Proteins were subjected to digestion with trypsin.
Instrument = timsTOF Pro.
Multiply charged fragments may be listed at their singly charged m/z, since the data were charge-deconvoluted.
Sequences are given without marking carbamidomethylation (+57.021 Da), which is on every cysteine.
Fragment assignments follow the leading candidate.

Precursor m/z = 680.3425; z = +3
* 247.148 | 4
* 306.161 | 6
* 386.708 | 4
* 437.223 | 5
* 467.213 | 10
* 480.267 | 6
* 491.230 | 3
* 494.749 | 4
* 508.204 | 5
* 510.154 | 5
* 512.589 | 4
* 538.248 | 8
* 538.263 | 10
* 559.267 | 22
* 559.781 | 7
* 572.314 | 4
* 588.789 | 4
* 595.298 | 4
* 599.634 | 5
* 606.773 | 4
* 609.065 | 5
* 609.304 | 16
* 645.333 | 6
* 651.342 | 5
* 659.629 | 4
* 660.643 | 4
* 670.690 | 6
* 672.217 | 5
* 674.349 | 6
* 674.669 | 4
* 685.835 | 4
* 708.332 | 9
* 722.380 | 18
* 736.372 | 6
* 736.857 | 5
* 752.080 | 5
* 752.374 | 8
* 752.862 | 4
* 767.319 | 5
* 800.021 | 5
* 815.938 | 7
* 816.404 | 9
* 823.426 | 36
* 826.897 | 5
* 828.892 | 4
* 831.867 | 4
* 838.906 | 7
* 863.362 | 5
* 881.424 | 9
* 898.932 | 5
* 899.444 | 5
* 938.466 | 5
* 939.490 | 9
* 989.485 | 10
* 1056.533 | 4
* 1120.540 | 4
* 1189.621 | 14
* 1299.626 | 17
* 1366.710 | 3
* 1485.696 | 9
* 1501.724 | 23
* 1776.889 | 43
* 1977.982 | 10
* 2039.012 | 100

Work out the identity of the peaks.
b6 2+	386.708
b8 2+	494.749
y4	538.263
b9 2+	559.267
y5	651.342
p-H2O 3+	674.349
p-NH3 3+	674.669
b12-H2O 2+	685.835
y6	722.380
y7	823.426
b11-H2O	1299.626
y13	1501.724
y15	1776.889
p	2039.012

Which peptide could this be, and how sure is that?
YVFKPHTDEVTALAYER - high, 99%